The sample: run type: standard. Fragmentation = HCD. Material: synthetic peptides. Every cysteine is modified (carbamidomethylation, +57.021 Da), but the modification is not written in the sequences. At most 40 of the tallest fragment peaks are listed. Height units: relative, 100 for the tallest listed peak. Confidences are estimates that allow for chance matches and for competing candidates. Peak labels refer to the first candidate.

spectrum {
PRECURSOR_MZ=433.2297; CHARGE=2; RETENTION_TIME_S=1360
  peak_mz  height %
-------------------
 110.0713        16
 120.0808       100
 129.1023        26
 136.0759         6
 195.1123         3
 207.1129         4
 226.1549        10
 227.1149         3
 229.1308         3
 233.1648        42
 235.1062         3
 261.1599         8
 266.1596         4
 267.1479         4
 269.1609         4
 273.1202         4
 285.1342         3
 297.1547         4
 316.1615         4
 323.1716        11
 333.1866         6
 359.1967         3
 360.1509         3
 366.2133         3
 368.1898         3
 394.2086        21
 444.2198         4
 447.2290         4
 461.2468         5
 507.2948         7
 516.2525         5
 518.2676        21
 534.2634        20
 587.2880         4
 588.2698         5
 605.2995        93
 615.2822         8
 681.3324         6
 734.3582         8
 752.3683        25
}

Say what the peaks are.
120.0808 immonium F | 207.1129 internal-FS-CO | 229.1308 y(2)-NH3 | 233.1648 a(2) | 235.1062 internal-FS | 261.1599 b(2) | 273.1202 internal-SGQ | 316.1615 y(3)-NH3 | 333.1866 y(3) | 360.1509 internal-SGQS | 444.2198 y(4)-NH3 | 461.2468 y(4) | 518.2676 y(5) | 587.2880 y(6)-H2O | 588.2698 y(6)-NH3 | 605.2995 y(6) | 734.3582 y(7)-H2O | 752.3683 y(7)

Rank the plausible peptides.
LFSGQSRA
Probability correct: 0.99

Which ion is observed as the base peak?
Peak m/z 120.0808 -> immonium F: the immonium ion of phenylalanine.

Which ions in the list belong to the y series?
y3, y4, y5, y6 and y7.